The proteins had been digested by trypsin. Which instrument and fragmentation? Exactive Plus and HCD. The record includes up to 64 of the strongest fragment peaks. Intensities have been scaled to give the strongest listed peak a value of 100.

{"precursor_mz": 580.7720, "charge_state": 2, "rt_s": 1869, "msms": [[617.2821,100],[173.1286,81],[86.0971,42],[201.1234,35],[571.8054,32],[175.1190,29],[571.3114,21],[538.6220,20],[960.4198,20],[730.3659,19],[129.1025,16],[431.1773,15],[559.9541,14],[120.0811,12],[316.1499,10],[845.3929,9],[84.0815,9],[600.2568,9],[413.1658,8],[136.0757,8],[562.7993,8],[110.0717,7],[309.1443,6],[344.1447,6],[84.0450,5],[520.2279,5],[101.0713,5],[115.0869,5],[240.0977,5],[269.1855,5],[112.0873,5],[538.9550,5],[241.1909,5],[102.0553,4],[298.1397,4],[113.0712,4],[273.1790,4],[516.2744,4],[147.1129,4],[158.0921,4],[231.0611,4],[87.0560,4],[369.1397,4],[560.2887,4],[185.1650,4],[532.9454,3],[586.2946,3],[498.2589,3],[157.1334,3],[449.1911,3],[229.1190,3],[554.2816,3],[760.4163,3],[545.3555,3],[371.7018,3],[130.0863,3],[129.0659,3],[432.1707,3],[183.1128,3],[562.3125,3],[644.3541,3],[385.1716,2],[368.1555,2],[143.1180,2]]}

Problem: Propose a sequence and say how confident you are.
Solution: SLDDLPANC[Carbamidomethyl]R (99%)

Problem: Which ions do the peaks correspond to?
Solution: 617.28 [y5+]; 173.13 [a2+]; 86.10 [imm. L/I]; 201.12 [b2+]; 175.12 [y1+]; 960.42 [y8+]; 730.37 [y6+]; 431.18 [b4+]; 316.15 [b3+]; 845.39 [y7+]; 600.26 [y5-NH3+]; 413.17 [b4-H2O+]; 309.14 [y5++]; 344.14 [int(LDD)]; 520.23 [y4+]; 112.09 [imm. R-NH3]; 298.14 [b3-H2O+]; 158.09 [y1-NH3+]; 231.06 [int(DD)]; 87.06 [imm. N]; 449.19 [y3+]; 229.12 [int(LD)]; 432.17 [y3-NH3+]; 183.11 [b2-H2O+]